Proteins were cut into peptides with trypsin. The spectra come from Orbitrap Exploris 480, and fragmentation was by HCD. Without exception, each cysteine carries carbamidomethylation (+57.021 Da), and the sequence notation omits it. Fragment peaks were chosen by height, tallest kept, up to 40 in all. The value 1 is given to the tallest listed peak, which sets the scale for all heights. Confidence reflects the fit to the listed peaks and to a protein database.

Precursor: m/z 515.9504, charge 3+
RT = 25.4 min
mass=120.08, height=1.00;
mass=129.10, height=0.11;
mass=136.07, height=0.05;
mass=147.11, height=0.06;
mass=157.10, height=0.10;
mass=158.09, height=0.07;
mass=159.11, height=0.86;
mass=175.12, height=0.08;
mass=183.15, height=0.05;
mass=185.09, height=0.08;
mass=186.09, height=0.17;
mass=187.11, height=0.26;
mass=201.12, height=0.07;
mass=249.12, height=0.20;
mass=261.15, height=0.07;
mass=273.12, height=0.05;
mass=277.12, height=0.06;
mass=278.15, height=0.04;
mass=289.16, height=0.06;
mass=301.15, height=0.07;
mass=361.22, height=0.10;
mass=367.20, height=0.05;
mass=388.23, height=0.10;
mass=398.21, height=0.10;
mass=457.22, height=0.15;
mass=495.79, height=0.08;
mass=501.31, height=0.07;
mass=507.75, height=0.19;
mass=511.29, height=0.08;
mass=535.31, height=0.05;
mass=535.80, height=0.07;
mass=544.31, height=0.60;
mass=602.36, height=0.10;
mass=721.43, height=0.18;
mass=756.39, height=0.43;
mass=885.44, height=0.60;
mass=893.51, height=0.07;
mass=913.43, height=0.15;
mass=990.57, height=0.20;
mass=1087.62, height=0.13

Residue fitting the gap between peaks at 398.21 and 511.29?
Taking the difference yields 113.08, in agreement with leucine or isoleucine (L/I), residue mass 113.08.

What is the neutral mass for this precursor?
M = (m/z − 1.00728) × 3 = 1544.829 Da.

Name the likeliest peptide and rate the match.
SVNASPPTAPIIHNK
ID confidence: 0.99

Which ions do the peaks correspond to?
- 129.10: y1-H2O
- 147.11: y1
- 157.10: internal-SP-CO
- 158.09: internal-NA-CO
- 159.11: a2
- 185.09: internal-SP
- 186.09: internal-NA
- 187.11: b2
- 261.15: y2
- 273.12: internal-NAS
- 301.15: b3
- 361.22: y6++
- 367.20: internal-PPTA
- 388.23: y7-NH3++
- 398.21: y3
- 495.79: y9++
- 511.29: y4
- 535.31: y10-H2O++
- 535.80: y10-NH3++
- 544.31: y10++
- 721.43: y6
- 893.51: y8
- 990.57: y9
- 1087.62: y10

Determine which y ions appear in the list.
y1, y2, y3, y4, y6, y8, y9 and y10.